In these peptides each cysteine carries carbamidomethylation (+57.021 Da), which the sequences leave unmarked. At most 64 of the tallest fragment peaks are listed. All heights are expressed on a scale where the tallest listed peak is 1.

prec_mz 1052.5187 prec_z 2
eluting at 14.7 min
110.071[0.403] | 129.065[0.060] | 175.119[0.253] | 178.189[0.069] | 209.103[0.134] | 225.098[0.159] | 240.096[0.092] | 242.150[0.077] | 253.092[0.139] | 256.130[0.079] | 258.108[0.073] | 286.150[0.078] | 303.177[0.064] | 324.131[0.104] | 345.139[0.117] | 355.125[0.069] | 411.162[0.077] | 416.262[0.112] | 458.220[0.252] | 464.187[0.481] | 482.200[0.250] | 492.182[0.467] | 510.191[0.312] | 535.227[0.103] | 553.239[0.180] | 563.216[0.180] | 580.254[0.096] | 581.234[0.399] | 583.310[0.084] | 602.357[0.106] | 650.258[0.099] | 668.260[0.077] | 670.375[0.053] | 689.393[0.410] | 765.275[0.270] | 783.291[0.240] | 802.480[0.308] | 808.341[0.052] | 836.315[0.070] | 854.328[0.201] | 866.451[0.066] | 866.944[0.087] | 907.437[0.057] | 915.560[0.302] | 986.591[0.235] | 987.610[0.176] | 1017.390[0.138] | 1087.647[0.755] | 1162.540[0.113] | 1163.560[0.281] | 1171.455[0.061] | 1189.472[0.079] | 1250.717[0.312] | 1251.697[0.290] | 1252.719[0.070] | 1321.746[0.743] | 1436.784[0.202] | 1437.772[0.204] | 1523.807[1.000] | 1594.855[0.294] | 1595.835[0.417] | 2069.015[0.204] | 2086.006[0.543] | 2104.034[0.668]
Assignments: 175.119 is y1, 303.177 is y2, 416.262 is y3, 602.357 is y5, 689.393 is y6, 802.480 is y7, 915.560 is y8, 986.591 is y9, 1087.647 is y10, 1250.717 is y11, 1321.746 is y12, 1436.784 is y13, 1523.807 is y14, 1594.855 is y15, 866.451 is y16(2+), 258.108 is b2, 510.191 is b4, 581.234 is b5, 668.260 is b6, 783.291 is b7, 854.328 is b8, 1017.390 is b9, 1189.472 is b11, 286.150 is y2-NH3, 240.096 is b2-H2O, 355.125 is b3-H2O, 492.182 is b4-H2O, 563.216 is b5-H2O, 650.258 is b6-H2O, 765.275 is b7-H2O, 836.315 is b8-H2O, 1171.455 is b11-H2O, 345.139 is a3, 482.200 is a4, 553.239 is a5, 2104.034 is prec, 209.103 is internal-HA, 225.098 is internal-DH-CO, 242.150 is internal-LQ, 253.092 is internal-DH, 324.131 is internal-DHA, 411.162 is internal-DHAS, 110.071 is Imm-H
Match: EQDHASDAYTALLSSVLQR
Confidence in the match: very strong
Next best: none
Modifications: none
Elemental formula: C89H142N26O33
Theoretical neutral mass: 2103.0233 Da
Error: -0.2 ppm
Matched intensity: 73%
Cleavages seen: 16 of 18
Stretches of unproven order: E1-Q2, S15-V16

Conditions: The sample: material: cells. Digested with trypsin. The peptides were measured on Orbitrap Fusion Lumos.